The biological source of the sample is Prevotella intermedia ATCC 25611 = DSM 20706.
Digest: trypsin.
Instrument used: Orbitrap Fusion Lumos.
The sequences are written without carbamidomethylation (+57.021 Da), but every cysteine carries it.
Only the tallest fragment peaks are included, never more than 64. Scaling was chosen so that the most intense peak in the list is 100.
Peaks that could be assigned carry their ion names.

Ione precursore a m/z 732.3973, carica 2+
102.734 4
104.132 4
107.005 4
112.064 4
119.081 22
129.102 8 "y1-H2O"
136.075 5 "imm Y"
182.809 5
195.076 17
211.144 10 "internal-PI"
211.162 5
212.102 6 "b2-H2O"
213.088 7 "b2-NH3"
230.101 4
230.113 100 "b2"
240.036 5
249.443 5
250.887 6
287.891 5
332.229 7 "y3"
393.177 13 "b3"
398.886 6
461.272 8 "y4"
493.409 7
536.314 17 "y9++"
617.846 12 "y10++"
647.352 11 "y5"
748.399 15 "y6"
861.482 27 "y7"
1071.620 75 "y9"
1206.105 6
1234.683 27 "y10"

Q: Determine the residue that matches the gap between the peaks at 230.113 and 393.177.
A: gap=163.064; residue=tyrosine (Y); residue mass=163.063

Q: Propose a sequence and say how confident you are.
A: TQYPILTWEGKK
How sure: high, 99%

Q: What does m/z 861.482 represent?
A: It is y7 at m/z 861.482: the last 7 residues (LTWEGKK), charge 1+.

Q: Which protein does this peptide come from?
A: Hemin-binding protein (CTM58_03705, A0A2M8TTK8), residues 182 to 193; the same sequence is also encoded elsewhere (other genes: 13).

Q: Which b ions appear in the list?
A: b2 and b3.

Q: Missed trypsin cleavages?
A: 1, after K11.